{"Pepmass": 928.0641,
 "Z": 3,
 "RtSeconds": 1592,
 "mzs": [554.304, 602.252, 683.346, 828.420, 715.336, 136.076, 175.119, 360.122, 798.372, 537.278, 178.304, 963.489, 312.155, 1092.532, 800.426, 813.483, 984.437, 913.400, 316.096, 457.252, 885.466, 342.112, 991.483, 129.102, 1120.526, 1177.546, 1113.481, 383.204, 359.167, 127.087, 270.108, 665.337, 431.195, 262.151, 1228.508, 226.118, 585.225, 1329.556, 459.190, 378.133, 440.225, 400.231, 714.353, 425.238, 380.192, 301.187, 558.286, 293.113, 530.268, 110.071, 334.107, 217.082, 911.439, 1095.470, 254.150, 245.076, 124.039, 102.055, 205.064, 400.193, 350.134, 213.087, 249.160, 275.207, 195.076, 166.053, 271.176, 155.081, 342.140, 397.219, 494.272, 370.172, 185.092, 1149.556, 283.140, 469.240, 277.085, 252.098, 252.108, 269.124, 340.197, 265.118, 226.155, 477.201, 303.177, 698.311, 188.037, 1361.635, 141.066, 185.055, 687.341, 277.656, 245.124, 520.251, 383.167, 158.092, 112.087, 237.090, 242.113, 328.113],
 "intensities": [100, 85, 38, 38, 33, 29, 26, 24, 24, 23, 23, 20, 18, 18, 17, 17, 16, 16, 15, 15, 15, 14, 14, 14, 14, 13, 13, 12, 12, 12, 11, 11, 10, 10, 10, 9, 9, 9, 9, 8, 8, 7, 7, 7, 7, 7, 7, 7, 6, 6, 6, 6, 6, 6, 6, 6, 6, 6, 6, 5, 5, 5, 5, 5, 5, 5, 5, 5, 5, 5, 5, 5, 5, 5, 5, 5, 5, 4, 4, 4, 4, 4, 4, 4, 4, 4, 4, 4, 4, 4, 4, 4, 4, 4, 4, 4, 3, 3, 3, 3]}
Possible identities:
- SDRQDILYEGM[Oxidation]ETDEADDEPGPQR [99%]
Modifications: oxidation on M11; Explained intensity: 72%; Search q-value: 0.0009; From protein: RNA-binding protein 8A (O3P69_002093, A0AAW0V6V1); Location: 44-67; Species: Scylla paramamosain; Observed mass: 2781.170 Da
Marked peaks: y1 = 175.119, y2 = 303.177, y3 = 400.231, y4 = 457.252, y5 = 554.304, y5++ = 277.656, y6 = 683.346, y7 = 798.372, y8 = 913.400, y9 = 984.437, y10 = 1113.481, y11 = 1228.508, y12 = 1329.556, b3 = 359.167, b5 = 602.252, b6 = 715.336, b7 = 828.420, b8 = 991.483, b9 = 1120.526, b10 = 1177.546, y1-NH3 = 158.092, y3-NH3 = 383.204, y4-NH3 = 440.225, y5-NH3 = 537.278, y6-H2O = 665.337, y10-H2O = 1095.470, b2-H2O = 185.055, b3-NH3 = 342.140, b5-NH3 = 585.225, b5-NH3++ = 293.113, b6-NH3 = 698.311, a6 = 687.341, a7 = 800.426, a8 = 963.489, a9 = 1092.532, a10 = 1149.556, internal-PG-CO = 127.087, internal-PG = 155.081, internal-GM[Oxidation] = 205.064, internal-TD = 217.082, internal-PQ = 226.118, internal-DE = 245.076, internal-M[Oxidation]E = 277.085, internal-GPQ = 283.140, internal-EGM[Oxidation]-H2O = 316.096, internal-EGM[Oxidation] = 334.107, internal-YEG = 350.134, internal-M[Oxidation]ET-H2O = 360.122, internal-M[Oxidation]ET = 378.133, internal-PGPQ = 380.192, internal-DRQ = 400.193, immonium E = 102.055, immonium R-NH3 = 112.087, immonium Y = 136.076

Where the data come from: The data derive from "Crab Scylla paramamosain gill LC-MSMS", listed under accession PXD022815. Taxon: Scylla paramamosain. Digestion: trypsin. Recorded with HCD fragmentation (instrument: Orbitrap Fusion Lumos).